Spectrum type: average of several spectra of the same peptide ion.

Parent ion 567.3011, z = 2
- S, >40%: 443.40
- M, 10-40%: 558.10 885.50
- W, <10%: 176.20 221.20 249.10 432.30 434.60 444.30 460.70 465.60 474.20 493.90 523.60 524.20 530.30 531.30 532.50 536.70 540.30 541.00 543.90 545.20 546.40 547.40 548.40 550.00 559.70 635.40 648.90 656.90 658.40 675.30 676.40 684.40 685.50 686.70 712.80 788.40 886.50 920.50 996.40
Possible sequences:
1. FTPLENGSLR (99%)
Formula: C50H80N14O16
Matched intensity: 72%
Protein: Probable CAAX prenyl protease 1 (SPAC3H1.05, Q10071)
Position in protein: 260-269
Protein's organism: Schizosaccharomyces pombe
Stretches of unproven order: F1-T2, P3-L4, N6-R10
Matched peaks: b2 249.10, y8++ 443.40, y5 546.40, y5 13C 547.40, parent-H2O++ 558.10, y6 675.30, y6 13C 676.40, y8 885.50, y8 13C 886.50

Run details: Organism: Schizosaccharomyces pombe. Fragmentation was carried out by CID. Expect fragment mass errors of up to 0.5 m/z.